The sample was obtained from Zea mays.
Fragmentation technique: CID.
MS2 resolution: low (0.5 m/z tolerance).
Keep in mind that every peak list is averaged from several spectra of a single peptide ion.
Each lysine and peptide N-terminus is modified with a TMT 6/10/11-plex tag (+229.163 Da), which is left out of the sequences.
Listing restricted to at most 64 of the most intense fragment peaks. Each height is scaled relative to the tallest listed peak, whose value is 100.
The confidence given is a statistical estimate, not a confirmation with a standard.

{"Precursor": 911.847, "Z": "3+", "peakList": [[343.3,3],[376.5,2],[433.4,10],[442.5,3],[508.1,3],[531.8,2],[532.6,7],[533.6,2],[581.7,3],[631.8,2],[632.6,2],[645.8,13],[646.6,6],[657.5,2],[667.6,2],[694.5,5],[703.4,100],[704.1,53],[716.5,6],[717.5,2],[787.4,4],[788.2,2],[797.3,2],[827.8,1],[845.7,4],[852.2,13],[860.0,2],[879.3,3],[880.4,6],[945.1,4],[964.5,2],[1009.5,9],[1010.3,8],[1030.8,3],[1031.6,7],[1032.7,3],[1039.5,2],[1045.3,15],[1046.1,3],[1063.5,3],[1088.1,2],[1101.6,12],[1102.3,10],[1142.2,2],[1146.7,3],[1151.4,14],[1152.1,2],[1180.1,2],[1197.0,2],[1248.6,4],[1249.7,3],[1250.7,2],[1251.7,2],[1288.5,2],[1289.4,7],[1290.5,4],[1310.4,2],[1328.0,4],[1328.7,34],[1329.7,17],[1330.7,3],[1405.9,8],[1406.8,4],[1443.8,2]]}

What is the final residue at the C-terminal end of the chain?
The residue is lysine (K).

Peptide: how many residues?
19 amino acid residues.

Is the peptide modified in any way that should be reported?
Modifications to report: none.

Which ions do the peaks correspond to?
b8(2+) 703.4
y11 1328.7
y11 iso1 1329.7
b15(2+) 1045.3
b17(2+) 1151.4
b7(2+) 645.8
b11(2+) 852.2
b16(2+) 1101.6
y2 433.4
b14(2+) 1009.5
b8 1405.9
y8 1031.6
y5 716.5
b13(2+) 945.1
b8 iso1 1406.8
y6 845.7
b2 442.5
b1 343.3
y17(2+) 1146.7
b5(2+) 508.1
y8 iso1 1032.7
b4 657.5
y5 iso1 717.5
y12 1443.8

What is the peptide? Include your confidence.
  LVSQKFEDPAEGEEALVGK - 0.99

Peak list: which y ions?
y2, y5, y6, y8, y11, y12 and y17.